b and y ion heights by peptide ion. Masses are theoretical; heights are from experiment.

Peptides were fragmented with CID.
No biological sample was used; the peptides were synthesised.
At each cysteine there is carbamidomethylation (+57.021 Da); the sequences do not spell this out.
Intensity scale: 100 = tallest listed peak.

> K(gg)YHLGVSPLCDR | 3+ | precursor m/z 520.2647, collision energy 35
175.119; 7 "y1" | 225.592; 1 "y3^2" | 272.137; 1 "b3^2" | 282.134; 3 "y4^2" | 290.146; 3 "y2"
328.679; 3 "b4^2" | 330.660; 90 "y5^2" | 357.190; 10 "b5^2" | 374.176; 57 "y6^2" | 406.724; 30 "b6^2"
423.711; 3 "y7^2" | 450.177; 100 "y3" | 452.221; 5 "y8^2" | 498.767; 16 "b8^2" | 508.763; 42 "y9^2"
543.267; 8 "b3" | 555.309; 11 "b9^2" | 563.261; 21 "y4" | 577.293; 6 "y10^2" | 635.324; 4 "b10^2"
656.351; 7 "b4" | 658.824; 4 "y11^2" | 660.313; 79 "y5" | 692.838; 6 "b11^2" | 713.373; 6 "b5"
747.345; 21 "y6" | 812.441; 26 "b6" | 846.414; 2 "y7" | 899.473; 20 "b7" | 903.435; 3 "y8"

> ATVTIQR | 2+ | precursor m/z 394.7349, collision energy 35
173.092; 31 "b2" | 175.119; 9 "y1" | 272.160; 5 "b3" | 303.178; 23 "y2" | 308.692; 42 "y5^2"
359.216; 8 "y6^2" | 373.208; 27 "b4" | 416.262; 27 "y3" | 486.292; 8 "b5" | 517.309; 83 "y4"
614.351; 6 "b6" | 616.378; 100 "y5"

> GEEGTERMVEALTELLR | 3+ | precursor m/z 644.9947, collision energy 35
187.071; 4 "b2" | 288.203; 22 "y2" | 316.114; 6 "b3" | 373.135; 1 "b4" | 380.167; 2 "b7^2"
401.287; 16 "y3" | 408.253; 2 "y7^2" | 472.774; 10 "y8^2" | 495.221; 27 "b9^2" | 522.308; 2 "y9^2"
530.330; 50 "y4" | 559.743; 30 "b10^2" | 587.829; 7 "y10^2" | 595.261; 36 "b11^2" | 603.226; 2 "b6"
631.377; 100 "y5" | 651.803; 4 "b12^2" | 665.879; 3 "y11^2" | 702.327; 48 "b13^2" | 730.401; 3 "y12^2"
744.461; 20 "y6" | 759.327; 5 "b7" | 766.849; 16 "b14^2" | 780.924; 5 "y13^2" | 809.435; 10 "y14^2"
815.499; 24 "y7" | 823.391; 32 "b15^2" | 873.956; 9 "y15^2" | 879.933; 38 "b16^2" | 890.367; 6 "b8"
944.541; 16 "y8" | 989.436; 11 "b9" | 1043.609; 1 "y9" | 1118.478; 3 "b10" | 1174.650; 2 "y10"
1189.515; 5 "b11" | 1302.599; 2 "b12"

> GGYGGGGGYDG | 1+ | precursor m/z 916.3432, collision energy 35
335.135; 2 "b4" | 354.130; 2 "y3" | 392.156; 4 "b5" | 411.151; 1 "y4" | 449.178; 12 "b6"
468.173; 4 "y5" | 506.199; 5 "b7" | 525.194; 14 "y6" | 563.221; 9 "b8" | 582.215; 21 "y7"
639.237; 48 "y8" | 726.284; 27 "b9" | 802.300; 34 "y9" | 841.311; 100 "b10" | 859.322; 2 "y10"

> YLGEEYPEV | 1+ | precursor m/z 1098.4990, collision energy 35
344.182; 10 "y3" | 463.219; 4 "b4" | 507.245; 18 "y4" | 592.261; 7 "b5" | 636.288; 2 "y5"
755.325; 100 "b6" | 822.352; 4 "y7" | 852.377; 5 "b7" | 981.420; 23 "b8"

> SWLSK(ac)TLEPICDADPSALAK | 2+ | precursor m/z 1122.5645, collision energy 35
586.356; 18 "y6" | 644.340; 1 "b5" | 701.383; 3 "y7" | 745.388; 2 "b6" | 772.420; 3 "y8"
800.898; 1 "y15^2" | 858.472; 4 "b7" | 885.951; 2 "y16^2" | 887.447; 4 "y9" | 929.467; 5 "y17^2"
986.009; 5 "y18^2" | 987.515; 17 "b8" | 1047.478; 10 "y10" | 1049.512; 2 "b19^2" | 1160.562; 1 "y11"
1197.651; 3 "b10" | 1257.614; 100 "y12" | 1357.682; 1 "b11" | 1386.657; 26 "y13" | 1472.709; 1 "b12"
1499.741; 9 "y14" | 1543.746; 2 "b13" | 1600.789; 11 "y15" | 1658.773; 9 "b14" | 1913.895; 1 "b17"

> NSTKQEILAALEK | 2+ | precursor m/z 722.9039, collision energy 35
276.155; 10 "y2" | 389.239; 34 "y3" | 401.209; 2 "b7^2" | 431.225; 36 "b4" | 443.766; 2 "y8^2"
457.751; 2 "b8^2" | 460.277; 50 "y4" | 493.269; 1 "b9^2" | 507.795; 2 "y9^2" | 528.788; 3 "b10^2"
531.314; 68 "y5" | 559.283; 15 "b5" | 571.843; 8 "y10^2" | 585.330; 9 "b11^2" | 622.366; 5 "y11^2"
644.398; 84 "y6" | 649.851; 14 "b12^2" | 665.882; 86 "y12^2" | 688.326; 21 "b6" | 757.482; 44 "y7"
801.410; 28 "b7" | 886.524; 72 "y8" | 914.494; 33 "b8" | 985.531; 27 "b9" | 1014.583; 100 "y9"
1056.568; 28 "b10" | 1169.652; 20 "b11" | 1298.695; 16 "b12"

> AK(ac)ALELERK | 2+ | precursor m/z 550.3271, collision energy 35
242.150; 31 "b2" | 303.214; 27 "y2" | 313.187; 44 "b3" | 399.224; 3 "b7^2" | 426.271; 9 "b4"
429.756; 7 "y7^2" | 432.257; 10 "y3" | 477.274; 4 "b8^2" | 514.809; 19 "y8^2" | 545.341; 19 "y4"
555.314; 2 "b5" | 668.398; 5 "b6" | 674.383; 38 "y5" | 787.467; 50 "y6" | 797.440; 11 "b7"
858.504; 100 "y7" | 953.541; 11 "b8"

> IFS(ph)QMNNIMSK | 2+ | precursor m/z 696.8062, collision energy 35
234.145; 16 "y2" | 261.160; 12 "b2" | 296.660; 3 "y5^2" | 353.681; 2 "y6^2" | 365.185; 35 "y3"
419.202; 6 "y7^2" | 428.158; 11 "b3" | 478.269; 21 "y4" | 483.231; 12 "y8^2" | 556.217; 13 "b4"
566.730; 14 "y9^2" | 592.312; 46 "y5" | 640.264; 53 "y10^2" | 687.257; 100 "b5" | 706.355; 25 "y6"
801.300; 9 "b6" | 837.396; 27 "y7" | 915.343; 13 "b7" | 965.454; 33 "y8" | 1028.427; 15 "b8"
1132.453; 46 "y9" | 1159.468; 7 "b9"

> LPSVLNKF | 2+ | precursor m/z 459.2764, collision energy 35
166.086; 16 "y1" | 211.144; 14 "b2" | 294.181; 7 "y2" | 298.176; 3 "b3" | 354.208; 3 "y6^2"
376.737; 10 "b7^2" | 397.245; 7 "b4" | 402.734; 100 "y7^2" | 408.224; 9 "y3" | 510.329; 4 "b5"
521.308; 20 "y4" | 620.377; 5 "y5" | 624.372; 4 "b6" | 707.409; 31 "y6" | 752.466; 21 "b7"
804.461; 13 "y7"

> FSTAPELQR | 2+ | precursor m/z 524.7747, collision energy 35
235.108; 8 "b2" | 303.178; 2 "y2" | 321.682; 23 "y5^2" | 336.155; 3 "b3" | 407.193; 26 "b4"
416.262; 3 "y3" | 451.241; 3 "y8^2" | 545.304; 3 "y4" | 642.357; 100 "y5" | 713.394; 14 "y6"
814.442; 24 "y7" | 901.474; 3 "y8"

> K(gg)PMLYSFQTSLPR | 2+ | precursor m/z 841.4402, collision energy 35
272.172; 13 "y2" | 340.198; 23 "b2" | 351.201; 1 "y6^2" | 385.256; 6 "y3" | 424.735; 4 "y7^2"
471.238; 23 "b3" | 472.288; 13 "y4" | 549.783; 2 "y9^2" | 555.276; 2 "b8^2" | 573.336; 18 "y5"
584.322; 54 "b4" | 606.325; 1 "y10^2" | 671.845; 1 "y11^2" | 701.394; 16 "y6" | 720.371; 19 "y12^2"
747.386; 47 "b5" | 834.418; 7 "b6" | 848.462; 16 "y7" | 935.495; 68 "y8" | 981.486; 9 "b7"
1098.558; 100 "y9" | 1109.545; 11 "b8" | 1210.593; 5 "b9" | 1211.642; 40 "y10" | 1297.625; 5 "b10"
1342.682; 48 "y11" | 1410.709; 17 "b11" | 1439.735; 20 "y12" | 1507.761; 2 "b12"

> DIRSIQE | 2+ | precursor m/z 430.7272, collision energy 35
148.060; 35 "y1" | 229.118; 13 "b2" | 276.119; 18 "y2" | 357.201; 37 "b6^2" | 373.214; 27 "y6^2"
385.219; 9 "b3" | 389.203; 1 "y3" | 472.251; 2 "b4" | 476.235; 5 "y4" | 585.336; 43 "b5"
632.336; 31 "y5" | 713.394; 100 "b6"